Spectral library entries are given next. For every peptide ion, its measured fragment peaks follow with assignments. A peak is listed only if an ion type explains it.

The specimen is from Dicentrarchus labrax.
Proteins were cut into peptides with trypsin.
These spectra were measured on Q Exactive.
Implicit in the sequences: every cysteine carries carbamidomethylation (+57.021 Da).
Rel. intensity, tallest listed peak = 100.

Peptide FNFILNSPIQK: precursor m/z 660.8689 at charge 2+
[101.071, 14] [immonium Q]
[120.081, 100] [immonium F]
[129.102, 32] [y(1)-18]
[130.086, 12] [y(1)-17]
[147.113, 18] [y(1)]
[234.124, 21] [a(2)]
[245.092, 8] [b(2)-17]
[257.160, 7] [y(2)-18]
[262.119, 40] [b(2)]
[339.202, 8] [internal PIQ]
[409.187, 14] [b(3)]
[485.309, 15] [y(4)]
[572.340, 9] [y(5)]
[669.354, 7] [y(6)-17]
[686.379, 9] [y(6)]
[799.467, 20] [y(7)]
Certainty: very high

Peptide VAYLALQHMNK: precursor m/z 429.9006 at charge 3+
[101.071, 4] [immonium Q]
[110.072, 11] [immonium H]
[129.102, 19] [y(1)-18]
[130.086, 6] [y(1)-17]
[136.076, 100] [immonium Y]
[143.118, 46] [a(2)]
[147.113, 9] [y(1)]
[157.133, 13] [internal LA-28]
[171.113, 19] [b(2)]
[185.128, 9] [internal LA]
[207.113, 26] [internal AY-28]
[235.108, 20] [internal AY]
[242.150, 2] [internal LQ]
[249.160, 39] [internal YL-28]
[261.155, 8] [y(2)]
[266.124, 2] [internal QH]
[269.107, 6] [internal HM]
[277.154, 15] [internal YL]
[313.186, 2] [internal ALQ]
[348.191, 13] [internal AYL]
[379.208, 5] [internal LQH]
[385.702, 3] [y(6)^2]
[392.196, 8] [y(3)]
[397.165, 2] [internal QHM]
[419.229, 2] [internal AYLA]
[421.220, 6] [y(7)^2]
[450.246, 6] [internal ALQH]
[477.763, 6] [y(8)^2]
[511.246, 3] [y(4)-18]
[512.229, 2] [y(4)-17]
[529.255, 19] [y(4)]
[631.376, 3] [b(6)]
[640.285, 7] [y(5)-17]
[657.313, 8] [y(5)]
[770.397, 13] [y(6)]
[824.408, 4] [y(7)-17]
[841.434, 29] [y(7)]
[954.517, 8] [y(8)]
Certainty: very high

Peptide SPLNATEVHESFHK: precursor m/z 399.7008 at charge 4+
[110.072, 100] [immonium H]
[120.081, 30] [immonium F]
[129.103, 59] [y(1)-18]
[130.087, 34] [y(1)-17]
[147.113, 32] [y(1)]
[157.097, 29] [a(2)]
[173.092, 6] [internal AT]
[183.149, 23] [internal PL-28]
[185.093, 25] [b(2)]
[203.103, 5] [internal TE-28]
[211.144, 9] [internal PL]
[228.135, 6] [internal LN]
[231.098, 13] [internal TE]
[235.108, 6] [internal SF]
[237.135, 13] [internal VH]
[266.161, 11] [y(2)-18]
[280.166, 12] [b(3)-18]
[284.172, 12] [y(2)]
[298.176, 15] [b(3)]
[325.187, 10] [internal PLN]
[348.166, 9] [internal EVH-18]
[366.178, 7] [internal EVH]
[372.167, 6] [internal SFH]
[392.690, 18] [y(6)^2]
[396.224, 5] [internal PLNA]
[412.219, 19] [b(4)]
[431.240, 5] [y(3)]
[442.226, 12] [y(7)^2]
[466.233, 9] [b(5)-17]
[483.257, 9] [b(5)]
[497.742, 10] [y(8)-18^2]
[501.209, 13] [internal HESF]
[518.272, 10] [y(4)]
[647.315, 22] [y(5)]
[784.372, 18] [y(6)]
Certainty: very high

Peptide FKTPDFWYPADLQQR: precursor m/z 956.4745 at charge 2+
[136.076, 12] [immonium Y]
[159.092, 8] [immonium W]
[175.119, 14] [y(1)]
[213.087, 20] [internal PD]
[276.170, 33] [b(2)]
[314.133, 9] [internal TPD]
[360.155, 14] [internal PDF]
[377.218, 20] [b(3)]
[431.235, 7] [y(3)]
[544.320, 33] [y(4)]
[709.297, 7] [internal PDFWY]
[810.408, 7] [y(7)-17]
[827.436, 100] [y(7)]
[990.499, 49] [y(8)]
[1176.584, 43] [y(9)]
[1323.650, 30] [y(10)]
[1438.665, 8] [y(11)]
[1535.724, 54] [y(12)]
[1636.767, 10] [y(13)]
[1637.777, 12] [y(13) iso1]
Certainty: very high

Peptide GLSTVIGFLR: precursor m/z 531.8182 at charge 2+
[74.061, 7] [immonium T]
[86.097, 100] [immonium L/I]
[120.081, 14] [immonium F]
[143.118, 71] [a(2)]
[158.092, 4] [y(1)-17]
[161.092, 4] [internal ST-28]
[171.076, 7] [internal ST-18]
[171.113, 26] [b(2)]
[173.128, 8] [internal LS-28]
[175.119, 16] [y(1)]
[183.113, 6] [internal LS-18]
[189.087, 7] [internal ST]
[201.123, 7] [internal LS]
[240.134, 6] [b(3)-18]
[258.145, 6] [b(3)]
[270.181, 8] [internal VIG]
[271.176, 7] [y(2)-17]
[288.203, 5] [y(2)]
[318.181, 4] [internal IGF]
[341.181, 12] [b(4)-18]
[394.243, 3] [y(7)-18^2]
[435.271, 7] [y(3)]
[440.249, 6] [b(5)-18]
[492.293, 47] [y(4)]
[588.352, 4] [y(5)-17]
[605.376, 81] [y(5)]
[704.443, 22] [y(6)]
[805.491, 11] [y(7)]
[892.523, 17] [y(8)]
Certainty: very high

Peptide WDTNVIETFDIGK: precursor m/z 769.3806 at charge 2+
[120.081, 71] [immonium F]
[129.102, 40] [y(1)-18]
[130.086, 18] [y(1)-17]
[147.113, 24] [y(1)]
[159.092, 100] [immonium W]
[185.165, 64] [internal VI-28]
[186.124, 18] [y(2)-18]
[204.134, 55] [y(2)]
[213.160, 39] [internal VI]
[216.098, 33] [internal TN]
[221.128, 17] [internal TF-28]
[249.123, 18] [internal TF]
[302.113, 37] [b(2)]
[315.166, 19] [internal TNV]
[317.218, 40] [y(3)]
[331.124, 11] [internal DTN]
[364.149, 21] [internal TFD]
[403.161, 20] [b(3)]
[430.194, 14] [internal DTNV]
[432.245, 33] [y(4)]
[477.233, 11] [internal TFDI]
[493.192, 12] [internal ETFD]
[500.177, 25] [b(4)-17]
[517.203, 12] [b(4)]
[579.315, 20] [y(5)]
[599.246, 21] [b(5)-17]
[616.271, 16] [b(5)]
[680.361, 37] [y(6)]
[791.393, 15] [y(7)-18]
[809.403, 46] [y(7)]
[922.488, 79] [y(8)]
[1021.558, 20] [y(9)]
[1236.639, 18] [y(11)]
[1351.665, 11] [y(12)]
Certainty: very high